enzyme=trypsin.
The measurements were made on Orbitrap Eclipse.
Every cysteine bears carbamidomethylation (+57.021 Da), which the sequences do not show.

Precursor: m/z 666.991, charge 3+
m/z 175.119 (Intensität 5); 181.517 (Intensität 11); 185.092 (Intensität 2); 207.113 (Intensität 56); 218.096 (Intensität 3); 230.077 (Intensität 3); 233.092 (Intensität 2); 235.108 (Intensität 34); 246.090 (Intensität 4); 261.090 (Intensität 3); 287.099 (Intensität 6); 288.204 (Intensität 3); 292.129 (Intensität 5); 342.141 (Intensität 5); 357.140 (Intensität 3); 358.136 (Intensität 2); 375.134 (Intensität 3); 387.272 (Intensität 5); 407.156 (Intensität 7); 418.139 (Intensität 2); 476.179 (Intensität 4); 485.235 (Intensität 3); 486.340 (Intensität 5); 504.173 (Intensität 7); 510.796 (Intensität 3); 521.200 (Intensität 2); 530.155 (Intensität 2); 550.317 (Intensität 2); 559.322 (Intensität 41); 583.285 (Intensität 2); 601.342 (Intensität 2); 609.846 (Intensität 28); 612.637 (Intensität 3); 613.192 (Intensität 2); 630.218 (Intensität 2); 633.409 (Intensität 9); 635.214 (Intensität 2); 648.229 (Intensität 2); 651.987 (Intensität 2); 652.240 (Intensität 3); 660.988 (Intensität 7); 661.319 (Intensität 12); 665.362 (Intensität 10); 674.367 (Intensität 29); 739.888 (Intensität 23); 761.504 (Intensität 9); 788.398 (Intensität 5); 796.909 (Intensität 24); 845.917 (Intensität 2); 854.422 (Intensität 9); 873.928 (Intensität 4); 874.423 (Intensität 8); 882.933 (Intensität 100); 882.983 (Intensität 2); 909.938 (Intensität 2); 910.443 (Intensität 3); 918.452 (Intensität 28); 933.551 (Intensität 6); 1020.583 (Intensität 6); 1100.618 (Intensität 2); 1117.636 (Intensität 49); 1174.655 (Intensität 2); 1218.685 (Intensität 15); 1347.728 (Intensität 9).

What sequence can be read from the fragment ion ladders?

The precursor sits at m/z 666.991 with charge 3+, so the neutral mass is 1997.951 Da.

Reading the y ions from the C-terminus, with water plus a proton (19.018) as the start:
y1 175.119: +156.101 = R
y2 288.204: +113.085 = L/I
y3 387.272: +99.068 = V
y4 486.340: +99.068 = V
y5 633.409: +147.069 = F
y6 761.504: +128.095 = K
y8 933.551: +172.047 = maybe D + G; order not shown
y9 1020.583: +87.032 = S
y10 1117.636: +97.053 = P
y11 1218.685: +101.049 = T
y12 1347.728: +129.043 = E
Last y ion to whole peptide (MH+): 651.23 = a gap, not read here

Take a proton (1.007) as the start and read the b series from the N-terminus:
b2 235.108: +234.101 = maybe A + Y, or F + S, or H + P; order not shown
b3 292.129: +57.021 = G
b4 407.156: +115.027 = D
b5 521.200: +114.044 = N
b6 652.240: +131.040 = M

Partial sequence: <234.101>GDNMETPS<172.047>KFVVLR. Read L as L or I.

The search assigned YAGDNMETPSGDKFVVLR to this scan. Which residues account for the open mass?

234.101 = YA (calculated 234.100)
172.047 = GD (calculated 172.048)
Whole peptide: calculated 1997.952 Da, measured 1997.951.

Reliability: 99%
Fragment annotation: y1 175.119, internal PS 185.092, a2 207.113, internal NM-CO 218.096, internal DN 230.077, b2 235.108, internal NM 246.090, internal ME 261.090, internal GDN 287.099, y2 288.204, b3 292.129, internal PSGD 357.140, internal AGDN 358.136, internal NME 375.134, y3 387.272, b4 407.156, internal GDNM 418.139, internal NMET 476.179, internal PSGDK 485.235, y4 486.340, b5-NH3 504.173, y9++ 510.796, b5 521.200, y10-H2O++ 550.317, y10++ 559.322, y11++ 609.846, y17+++ 612.637, y5 633.409, b6-NH3 635.214, b6 652.240, precursor-H2O+++ 660.988, precursor-NH3+++ 661.319, y12-H2O++ 665.362, y12++ 674.367, y13++ 739.888, y6 761.504, y14-NH3++ 788.398, y14++ 796.909, y15-NH3++ 845.917, y15++ 854.422, y16-H2O++ 873.928, y16-NH3++ 874.423, y16++ 882.933, y17-NH3++ 909.938, y17-NH3++ 13C 910.443, y17++ 918.452, y8 933.551, y9 1020.583, y10-NH3 1100.618, y10 1117.636, y11 1218.685, y12 1347.728